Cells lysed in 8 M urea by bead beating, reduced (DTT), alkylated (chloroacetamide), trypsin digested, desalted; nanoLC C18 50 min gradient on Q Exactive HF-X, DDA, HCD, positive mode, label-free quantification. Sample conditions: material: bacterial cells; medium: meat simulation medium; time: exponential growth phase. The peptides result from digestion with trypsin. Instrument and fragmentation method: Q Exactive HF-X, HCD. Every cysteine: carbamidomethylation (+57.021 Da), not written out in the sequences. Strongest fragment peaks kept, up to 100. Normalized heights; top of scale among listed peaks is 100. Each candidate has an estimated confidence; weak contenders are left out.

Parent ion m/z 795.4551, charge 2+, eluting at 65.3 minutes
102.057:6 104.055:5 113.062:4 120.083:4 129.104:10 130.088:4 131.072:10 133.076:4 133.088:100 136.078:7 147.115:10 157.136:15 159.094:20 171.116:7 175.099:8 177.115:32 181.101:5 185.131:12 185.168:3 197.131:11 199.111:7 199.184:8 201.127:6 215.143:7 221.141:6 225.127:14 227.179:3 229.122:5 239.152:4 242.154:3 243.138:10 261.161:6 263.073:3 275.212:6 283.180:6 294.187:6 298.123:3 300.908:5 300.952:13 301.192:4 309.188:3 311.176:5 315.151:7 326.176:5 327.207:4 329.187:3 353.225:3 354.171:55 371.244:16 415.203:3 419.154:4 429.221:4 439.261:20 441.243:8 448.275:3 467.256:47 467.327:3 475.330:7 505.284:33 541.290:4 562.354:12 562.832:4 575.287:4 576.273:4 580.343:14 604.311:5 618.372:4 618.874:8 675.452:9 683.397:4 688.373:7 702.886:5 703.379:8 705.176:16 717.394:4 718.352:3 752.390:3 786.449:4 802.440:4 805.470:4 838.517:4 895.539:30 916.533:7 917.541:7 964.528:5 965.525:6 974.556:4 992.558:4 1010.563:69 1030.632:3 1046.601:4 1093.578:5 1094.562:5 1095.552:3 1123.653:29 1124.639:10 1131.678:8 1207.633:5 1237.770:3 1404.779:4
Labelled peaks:
147.115 y1 +K
275.212 y2 +K
475.330 y4 +SL
675.452 y6 +LS
838.517 y7 +Y
895.539 y8 +G
448.275 y8++
1010.563 y9 +D
1123.653 y10 +I
618.874 y11++ +L
683.397 y12++ +E
225.127 b2 +(-17.03)-QI
354.171 b3 +E
467.256 b4 +L
580.343 b5 +I
752.390 b7 +DG
129.104 y1-H2O
130.088 y1-NH3
992.558 y9-H2O
197.131 a2
326.176 a3
439.261 a4
786.449 parent-H2O++
102.057 E immonium
136.078 Y immonium
Best hit: (-17.03)-QIELIDGYLSSLKK, probability 0.99
Modified residues: cyclisation to pyroglutamate on the N-terminus; Formula: C73H120N16O23; Precursor mass error: +15.4 ppm; Intensity explained: 39%; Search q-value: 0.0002; From protein: PadR family transcriptional regulator (CKN69_06530, A0A2R8A2V5); Residues: 108-121; Organism: Carnobacterium divergens; Residues the ladder does not order: Q1-I2, L9-S10, S11-L12